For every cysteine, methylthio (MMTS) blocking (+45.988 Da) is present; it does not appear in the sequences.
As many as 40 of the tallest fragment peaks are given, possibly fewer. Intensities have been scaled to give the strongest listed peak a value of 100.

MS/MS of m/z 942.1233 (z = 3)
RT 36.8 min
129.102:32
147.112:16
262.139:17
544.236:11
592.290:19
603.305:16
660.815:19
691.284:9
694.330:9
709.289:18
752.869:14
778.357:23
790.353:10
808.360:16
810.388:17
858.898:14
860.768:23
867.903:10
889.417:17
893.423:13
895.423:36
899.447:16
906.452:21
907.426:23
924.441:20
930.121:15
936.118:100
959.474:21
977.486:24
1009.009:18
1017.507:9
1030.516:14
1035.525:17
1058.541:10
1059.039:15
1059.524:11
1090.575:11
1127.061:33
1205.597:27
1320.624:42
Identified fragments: 147.112 = y1, 262.139 = y2, 592.290 = y6, 778.357 = y8, 906.452 = y9, 977.486 = y10, 1090.575 = y11, 1205.597 = y12, 603.305 = y12++, 1320.624 = y13, 660.815 = y13++, 895.423 = y18++, 959.474 = y19++, 1009.009 = y20++, 1058.541 = y21++, 1127.061 = y22++, 860.768 = y26+++, 709.289 = b7, 808.360 = b8, 907.426 = b9, 1035.525 = b10, 752.869 = b15++, 810.388 = b16++, 867.903 = b17++, 924.441 = b18++, 1059.524 = b21++, 129.102 = y1-H2O, 691.284 = b7-H2O, 790.353 = b8-H2O, 889.417 = b9-H2O, 1017.507 = b10-H2O, 694.330 = b14-H2O++, 858.898 = b17-H2O++, 936.118 = prec-H2O+++, 1059.039 = y21++ iso1
Shortlist:
1) EDGNGVHVVKPGDTVN(+0.98)DIAKAN(+0.98)GTTADK: secure
Modified residues: deamidation on N16 and deamidation on N22
Matched intensity: 91%
Backbone bonds with an ion: 16 of 27
Protein: Immunoglobulin G-binding protein A (spa, P38507)
Location: 409-436
Observed mass: 2823.348 Da
Order not fixed by the main ion series: E1-D2, G3-V6, P11-V15, G23-A26

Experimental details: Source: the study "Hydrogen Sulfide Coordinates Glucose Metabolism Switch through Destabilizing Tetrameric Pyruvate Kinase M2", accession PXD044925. Species: Homo sapiens. enzyme=trypsin. Fragmentation: HCD.